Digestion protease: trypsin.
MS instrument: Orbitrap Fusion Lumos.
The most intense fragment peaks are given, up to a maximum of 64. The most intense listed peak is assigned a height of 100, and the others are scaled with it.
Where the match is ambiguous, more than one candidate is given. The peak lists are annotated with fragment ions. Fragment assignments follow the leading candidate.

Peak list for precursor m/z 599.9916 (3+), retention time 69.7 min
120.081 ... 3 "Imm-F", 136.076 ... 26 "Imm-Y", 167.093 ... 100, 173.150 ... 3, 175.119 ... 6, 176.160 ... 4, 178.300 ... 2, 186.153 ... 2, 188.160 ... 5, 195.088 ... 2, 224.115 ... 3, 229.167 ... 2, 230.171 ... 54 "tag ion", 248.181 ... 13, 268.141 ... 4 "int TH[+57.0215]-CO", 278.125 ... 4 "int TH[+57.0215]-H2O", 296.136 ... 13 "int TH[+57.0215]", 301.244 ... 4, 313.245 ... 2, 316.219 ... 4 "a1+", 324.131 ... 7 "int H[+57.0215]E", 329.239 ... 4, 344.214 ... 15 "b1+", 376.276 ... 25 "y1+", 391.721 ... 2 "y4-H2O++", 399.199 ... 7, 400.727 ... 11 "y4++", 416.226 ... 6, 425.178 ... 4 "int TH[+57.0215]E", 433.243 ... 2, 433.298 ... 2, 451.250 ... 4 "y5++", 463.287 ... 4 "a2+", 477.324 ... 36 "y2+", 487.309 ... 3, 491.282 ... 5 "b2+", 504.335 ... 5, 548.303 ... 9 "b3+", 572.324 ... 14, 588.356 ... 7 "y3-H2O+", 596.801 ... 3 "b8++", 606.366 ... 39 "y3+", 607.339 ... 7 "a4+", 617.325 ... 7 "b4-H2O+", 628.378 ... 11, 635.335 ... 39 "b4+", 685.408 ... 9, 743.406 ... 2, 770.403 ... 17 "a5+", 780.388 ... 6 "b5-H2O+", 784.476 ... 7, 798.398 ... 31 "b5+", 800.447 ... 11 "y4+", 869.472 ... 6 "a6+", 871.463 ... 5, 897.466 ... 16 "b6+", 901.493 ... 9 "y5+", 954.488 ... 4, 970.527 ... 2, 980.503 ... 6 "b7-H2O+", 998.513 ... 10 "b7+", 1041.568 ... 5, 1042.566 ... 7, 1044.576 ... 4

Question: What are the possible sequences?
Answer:
* [+229.1629]-NFGSYVTH[+57.0215]ETK[+229.1629] - strong, 90%